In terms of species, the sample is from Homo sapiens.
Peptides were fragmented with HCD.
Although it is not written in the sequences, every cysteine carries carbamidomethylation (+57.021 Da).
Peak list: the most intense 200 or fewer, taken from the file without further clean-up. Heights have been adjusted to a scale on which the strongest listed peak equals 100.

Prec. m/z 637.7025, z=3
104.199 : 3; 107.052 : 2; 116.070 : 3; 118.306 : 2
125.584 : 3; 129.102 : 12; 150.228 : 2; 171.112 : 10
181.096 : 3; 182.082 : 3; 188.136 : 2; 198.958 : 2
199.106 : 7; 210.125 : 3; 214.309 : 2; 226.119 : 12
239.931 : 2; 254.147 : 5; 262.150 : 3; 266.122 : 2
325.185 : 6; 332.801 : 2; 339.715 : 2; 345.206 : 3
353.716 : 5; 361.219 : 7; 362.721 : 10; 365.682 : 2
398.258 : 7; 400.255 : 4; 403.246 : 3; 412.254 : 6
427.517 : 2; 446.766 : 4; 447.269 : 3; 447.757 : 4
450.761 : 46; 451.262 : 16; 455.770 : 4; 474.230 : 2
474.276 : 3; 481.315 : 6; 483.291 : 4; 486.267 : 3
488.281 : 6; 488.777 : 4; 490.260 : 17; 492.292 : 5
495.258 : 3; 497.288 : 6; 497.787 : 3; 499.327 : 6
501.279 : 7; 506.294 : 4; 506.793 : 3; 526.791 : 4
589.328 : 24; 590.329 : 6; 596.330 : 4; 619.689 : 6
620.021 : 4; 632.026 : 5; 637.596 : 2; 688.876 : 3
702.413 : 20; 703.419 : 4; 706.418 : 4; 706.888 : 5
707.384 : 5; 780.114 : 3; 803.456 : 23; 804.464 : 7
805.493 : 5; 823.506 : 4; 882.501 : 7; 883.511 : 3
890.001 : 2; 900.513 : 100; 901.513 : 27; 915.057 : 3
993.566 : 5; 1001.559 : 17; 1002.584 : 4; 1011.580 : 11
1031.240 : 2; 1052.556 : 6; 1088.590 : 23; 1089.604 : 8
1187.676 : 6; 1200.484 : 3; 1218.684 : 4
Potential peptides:
  [Acetyl]-TKKVPQVSTPTLVEVSR (99%)
Monoisotopic mass: 1910.0837 Da
Error: +1.0 ppm
Matched intensity: 76%
Cleavages seen: 12 of 16
Source protein: Albumin (ALB, P02768)
Residues: 436-452
Protein's organism: Homo sapiens
Precursor neutral mass: 1910.086 Da
Residues whose order the peaks leave open: T1-K3, P5-Q6, S16-R17
Labelled peaks: 116.070 is a1, 171.112 is internal-TP-CO, 181.096 is internal-TP-H2O, 199.106 is internal-TP, 226.119 is internal-PQ, 254.147 is b2-H2O, 262.150 is y2, 325.185 is internal-VPQ, 353.716 is b6-H2O^2+, 361.219 is y3, 362.721 is b6^2+, 400.255 is b3, 403.246 is b7-H2O^2+, 412.254 is b7^2+, 446.766 is b8-H2O^2+, 447.269 is b8-H2O^2+ 13C, 450.761 is y8^2+, 451.262 is y8^2+ 13C, 455.770 is b8^2+, 481.315 is b4-H2O, 490.260 is y4, 497.288 is b9-H2O^2+, 497.787 is b9-H2O^2+ 13C, 499.327 is b4, 501.279 is y9^2+, 506.294 is b9^2+, 506.793 is b9^2+ 13C, 589.328 is y5, 590.329 is y5 13C, 632.026 is prec-NH3^3+, 702.413 is y6, 703.419 is y6 13C, 706.418 is b6-H2O, 706.888 is y13^2+, 707.384 is y13^2+ 13C, 803.456 is y7, 804.464 is y7 13C, 805.493 is b7-H2O, 823.506 is b7, 882.501 is y8-H2O, 883.511 is y8-H2O 13C, 900.513 is y8, 901.513 is y8 13C, 993.566 is b9-H2O, 1001.559 is y9, 1011.580 is b9, 1088.590 is y10